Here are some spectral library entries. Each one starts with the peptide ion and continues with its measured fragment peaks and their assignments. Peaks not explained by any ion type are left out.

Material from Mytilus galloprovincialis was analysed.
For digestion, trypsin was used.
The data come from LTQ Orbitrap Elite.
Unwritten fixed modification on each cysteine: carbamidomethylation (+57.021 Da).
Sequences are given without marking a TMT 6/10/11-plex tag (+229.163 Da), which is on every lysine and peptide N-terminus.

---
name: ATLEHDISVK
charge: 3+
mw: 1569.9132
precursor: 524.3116
mz_array: [102.055, 110.071, 201.123, 230.170, 253.093, 267.109, 273.213, 301.207, 374.260, 376.275, 382.136, 391.225, 402.255, 475.344, 487.344, 497.327, 515.339, 562.377, 616.388, 644.382, 675.461, 790.489, 896.470, 927.545]
intensity_array: [0.049, 0.802, 0.050, 0.456, 0.131, 0.032, 0.023, 0.055, 0.022, 0.375, 0.024, 0.018, 0.217, 0.148, 0.107, 0.021, 0.332, 0.469, 0.197, 1.000, 0.211, 0.157, 0.091, 0.027]
label: ["immonium E", "immonium H", "IS internal", "cleaved tag", "HD internal", "EH internal", "a1", "b1", "a2", "y1", "EHD internal", "b5 2+", "b2", "y2", "a3", "b3-H2O", "b3", "y3", "a4", "b4", "y4", "y5", "b6", "y6"]
P(correct): 99%

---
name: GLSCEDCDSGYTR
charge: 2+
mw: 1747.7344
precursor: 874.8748
mz_array: [136.076, 158.093, 175.119, 230.171, 248.070, 259.141, 259.197, 276.065, 276.166, 287.192, 290.081, 308.125, 372.282, 400.277, 487.308, 492.141, 496.252, 566.256, 583.285, 619.345, 647.339, 681.289, 748.387, 776.387, 858.342, 891.409, 973.369, 1102.407, 1148.452, 1166.468, 1253.490, 1262.433, 1282.520, 1310.524, 1349.476, 1462.547]
intensity_array: [0.314, 0.073, 0.347, 0.289, 0.069, 0.152, 0.058, 0.071, 0.062, 0.234, 0.053, 0.056, 0.208, 0.155, 0.184, 0.058, 0.080, 0.069, 1.000, 0.104, 0.231, 0.076, 0.072, 0.222, 0.754, 0.647, 0.162, 0.092, 0.064, 0.519, 0.101, 0.197, 0.069, 0.386, 0.291, 0.164]
label: ["immonium Y", "y1-NH3", "y1", "cleaved tag", "SC internal", "y2-NH3", "a1", "DC internal", "y2", "b1", "CE internal", "SGY internal", "a2", "b2", "b3", "SCED internal", "y4", "y5-NH3", "y5", "a4", "b4", "y6-NH3", "a5", "b5", "y7", "b6", "y8", "y9", "b8-H2O", "b8", "b9", "y10", "a10", "b10", "y11", "y12"]
P(correct): 99%

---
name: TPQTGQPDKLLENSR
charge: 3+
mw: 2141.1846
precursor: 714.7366
mz_array: [175.119, 230.170, 262.152, 303.223, 331.217, 376.194, 512.246, 556.328, 618.320, 657.379, 731.410, 842.457, 1088.653, 1203.685, 1300.738, 1485.808, 1586.849]
intensity_array: [0.254, 1.000, 0.062, 0.357, 0.545, 0.136, 0.084, 0.088, 0.162, 0.058, 0.114, 0.230, 0.133, 0.120, 0.333, 0.194, 0.161]
label: ["y1", "cleaved tag", "y2", "a1", "b1", "y3", "PQTGQ internal", "b3", "y5", "b4", "y6", "b6", "y7", "y8", "y9", "y11", "y12"]
P(correct): 99%

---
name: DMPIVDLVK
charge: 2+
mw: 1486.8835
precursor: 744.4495
mz_array: [230.170, 317.202, 345.198, 376.276, 425.239, 448.243, 475.343, 476.238, 538.324, 573.292, 588.430, 658.377, 686.375, 703.456, 785.443, 802.524, 898.585, 900.470, 915.607, 1012.660, 1013.548, 1143.694]
intensity_array: [0.911, 0.092, 0.880, 0.585, 0.169, 0.402, 0.340, 0.611, 0.078, 0.262, 0.490, 0.187, 0.667, 0.308, 0.171, 0.415, 0.089, 1.000, 0.189, 0.735, 0.269, 0.190]
label: ["cleaved tag", "a1", "b1", "y1", "PIVD internal", "a2", "y2", "b2", "PIVDL internal", "b3", "y3", "a4", "b4", "y4", "b5", "y5", "y6-NH3", "b6", "y6", "y7", "b7", "y8"]
P(correct): 99%